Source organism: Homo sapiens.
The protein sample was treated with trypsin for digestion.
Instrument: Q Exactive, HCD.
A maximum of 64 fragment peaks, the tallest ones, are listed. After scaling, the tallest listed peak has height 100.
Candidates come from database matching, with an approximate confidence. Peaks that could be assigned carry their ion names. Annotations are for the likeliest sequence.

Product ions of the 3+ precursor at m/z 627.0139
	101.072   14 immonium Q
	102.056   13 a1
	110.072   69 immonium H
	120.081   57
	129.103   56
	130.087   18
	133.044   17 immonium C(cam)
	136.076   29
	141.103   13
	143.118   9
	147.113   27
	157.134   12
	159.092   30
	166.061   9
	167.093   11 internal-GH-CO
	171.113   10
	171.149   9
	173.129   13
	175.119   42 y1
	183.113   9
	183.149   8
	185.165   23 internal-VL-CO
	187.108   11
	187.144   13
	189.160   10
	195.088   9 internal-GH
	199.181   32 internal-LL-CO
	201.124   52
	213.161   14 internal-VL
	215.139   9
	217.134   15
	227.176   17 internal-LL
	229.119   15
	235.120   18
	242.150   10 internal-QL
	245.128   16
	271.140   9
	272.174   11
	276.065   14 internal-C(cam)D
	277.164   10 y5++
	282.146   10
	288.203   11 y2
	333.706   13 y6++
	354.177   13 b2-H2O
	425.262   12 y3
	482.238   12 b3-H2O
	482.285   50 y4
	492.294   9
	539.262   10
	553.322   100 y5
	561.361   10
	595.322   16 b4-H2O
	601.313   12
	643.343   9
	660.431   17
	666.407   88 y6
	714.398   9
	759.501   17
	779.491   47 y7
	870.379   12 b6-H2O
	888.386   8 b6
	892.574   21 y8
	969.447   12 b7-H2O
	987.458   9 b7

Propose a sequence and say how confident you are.
EK(gg)QLC(cam)DVLLIAGHLR (confident, 99%)

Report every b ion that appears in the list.
b6 and b7.

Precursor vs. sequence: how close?
m/z (calc) = 627.0121; error = +2.8 ppm.

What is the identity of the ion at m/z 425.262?
The signal at m/z 425.262 is annotated y3: the last 3 residues (HLR), charge 1+.